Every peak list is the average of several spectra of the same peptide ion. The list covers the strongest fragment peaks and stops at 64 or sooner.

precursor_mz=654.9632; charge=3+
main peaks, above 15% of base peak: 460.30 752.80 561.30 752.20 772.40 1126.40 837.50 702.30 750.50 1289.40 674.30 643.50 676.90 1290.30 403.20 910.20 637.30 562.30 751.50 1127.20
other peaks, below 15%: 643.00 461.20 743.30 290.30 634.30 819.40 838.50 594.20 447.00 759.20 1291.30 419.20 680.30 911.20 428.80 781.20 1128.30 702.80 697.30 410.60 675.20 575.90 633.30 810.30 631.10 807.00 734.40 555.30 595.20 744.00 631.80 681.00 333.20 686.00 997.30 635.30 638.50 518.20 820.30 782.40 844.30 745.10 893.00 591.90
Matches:
#1 C(cam)GDIFSTESEYLTGLDR | 0.99
Modified residues: carbamidomethylation on C1
Monoisotopic mass: 1961.8677 Da
Bond coverage: 13 of 16
Protein: PEP-dependent dihydroxyacetone kinase, ADP-binding subunit DhaL (dhaL, P76014)
Identified fragments: 290.30 y2 | 333.20 b3 | 403.20 y3 | 419.20 y7²⁺ | 460.30 y4 | 461.20 y4 M+1 | 561.30 y5 | 562.30 y5 M+1 | 591.90 y10²⁺ | 633.30 y11-H2O²⁺ | 674.30 y6 | 675.20 y6 M+1 | 676.90 y12-H2O²⁺ | 680.30 b6 | 686.00 y12²⁺ | 743.30 b13-H2O²⁺ | 750.50 y13-H2O²⁺ | 752.80 b13²⁺ | 759.20 y13²⁺ | 781.20 b7 | 807.00 y14-H2O²⁺ | 819.40 y7-H2O | 837.50 y7 or b15²⁺ | 893.00 y16-H2O²⁺ | 910.20 b8 | 911.20 b8 M+1 | 997.30 b9 | 1126.40 b10 | 1289.40 b11 | 1290.30 b11 M+1

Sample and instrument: The material is from Escherichia coli. These are CID spectra. Fragment m/z values are accurate only to about 0.5.